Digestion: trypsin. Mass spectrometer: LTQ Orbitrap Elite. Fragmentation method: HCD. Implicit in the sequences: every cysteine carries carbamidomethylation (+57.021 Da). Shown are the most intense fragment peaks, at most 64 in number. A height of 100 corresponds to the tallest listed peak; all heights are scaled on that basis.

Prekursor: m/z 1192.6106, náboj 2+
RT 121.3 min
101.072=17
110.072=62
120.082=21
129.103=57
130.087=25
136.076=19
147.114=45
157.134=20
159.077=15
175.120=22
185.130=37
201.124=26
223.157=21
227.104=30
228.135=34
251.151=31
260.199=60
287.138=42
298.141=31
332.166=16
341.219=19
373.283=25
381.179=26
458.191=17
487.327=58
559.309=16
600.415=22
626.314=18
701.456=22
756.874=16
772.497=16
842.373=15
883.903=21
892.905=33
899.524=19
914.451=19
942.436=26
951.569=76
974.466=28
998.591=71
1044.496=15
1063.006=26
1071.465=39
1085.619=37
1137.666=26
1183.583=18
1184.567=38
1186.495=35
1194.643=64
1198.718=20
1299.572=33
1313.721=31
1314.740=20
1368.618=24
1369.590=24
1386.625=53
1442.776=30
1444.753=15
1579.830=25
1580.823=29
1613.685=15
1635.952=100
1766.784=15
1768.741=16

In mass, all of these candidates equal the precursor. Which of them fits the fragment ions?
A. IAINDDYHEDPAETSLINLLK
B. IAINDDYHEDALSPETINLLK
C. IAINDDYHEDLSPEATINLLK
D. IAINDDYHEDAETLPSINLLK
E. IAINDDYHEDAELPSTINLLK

Option C, IAINDDYHEDLSPEATINLLK.

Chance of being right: 0.99
Fragment annotation: y1 = 147.114, y2 = 260.199, y3 = 373.283, y4 = 487.327, y5 = 600.415, y6 = 701.456, y7 = 772.497, y9 = 998.591, y10 = 1085.619, y11 = 1198.718, y12 = 1313.721, y13 = 1442.776, y14 = 1579.830, b2 = 185.130, b8 = 942.436, b9 = 1071.465, b10 = 1186.495, b11 = 1299.572, b12 = 1386.625, b15(2+) = 842.373, b16(2+) = 892.905, b19(2+) = 1063.006, y1-H2O = 129.103, y1-NH3 = 130.087, b12-H2O = 1368.618, b12-NH3 = 1369.590, b16-H2O = 1766.784, b16-H2O(2+) = 883.903, a2 = 157.134, precursor-H2O(2+) = 1183.583, int LS = 201.124, int PE = 227.104, int IN = 228.135, int PEA = 298.141, int INL = 341.219, int INDD = 458.191, int PEATIN = 626.314, imm(H) = 110.072, imm(Y) = 136.076, y14 M+1 = 1580.823